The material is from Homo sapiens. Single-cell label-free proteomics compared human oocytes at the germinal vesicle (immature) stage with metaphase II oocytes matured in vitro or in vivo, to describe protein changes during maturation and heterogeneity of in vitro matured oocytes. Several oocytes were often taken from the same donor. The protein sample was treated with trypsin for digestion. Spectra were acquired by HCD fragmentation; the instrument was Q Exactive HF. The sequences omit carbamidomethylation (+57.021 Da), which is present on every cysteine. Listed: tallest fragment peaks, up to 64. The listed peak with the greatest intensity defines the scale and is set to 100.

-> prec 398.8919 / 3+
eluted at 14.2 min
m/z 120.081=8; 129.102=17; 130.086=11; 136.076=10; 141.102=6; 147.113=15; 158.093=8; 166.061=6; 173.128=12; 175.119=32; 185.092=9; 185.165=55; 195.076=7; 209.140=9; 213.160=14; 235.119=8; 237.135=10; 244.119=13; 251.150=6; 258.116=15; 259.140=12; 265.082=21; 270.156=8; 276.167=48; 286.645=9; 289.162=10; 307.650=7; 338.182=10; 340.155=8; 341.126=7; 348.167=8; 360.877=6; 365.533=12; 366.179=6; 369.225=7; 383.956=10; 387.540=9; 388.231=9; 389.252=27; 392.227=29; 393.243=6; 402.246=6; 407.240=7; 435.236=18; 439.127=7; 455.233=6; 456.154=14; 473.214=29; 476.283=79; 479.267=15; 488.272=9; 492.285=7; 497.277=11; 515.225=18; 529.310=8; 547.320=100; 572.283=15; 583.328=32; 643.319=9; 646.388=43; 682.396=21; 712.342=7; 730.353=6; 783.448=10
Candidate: NPSLHVASLTR - almost certain, 99%
Modified residues: none; Chemical formula: C51H87N17O16; Precursor mass error: +1.8 ppm; Matched intensity: 47%; Bonds covered: 9 of 10; Taxon: Homo sapiens; Neutral mass: 1193.654 Da; Stretches of unproven order: S3-L4
Fragment assignments: y1-NH3 at 158.093, y1 at 175.119, internal PS at 185.092, b2-NH3 at 195.076, internal HV-CO at 209.140, internal HV at 237.135, internal LH at 251.150, y2-NH3 at 259.140, y2 at 276.167, internal SLH at 338.182, y10^3 at 360.877, y3 at 389.252, y7^2 at 392.227, internal PSLH at 435.236, y4 at 476.283, y9^2 at 492.285, y5-H2O at 529.310, y5 at 547.320, y6 at 646.388, y7 at 783.448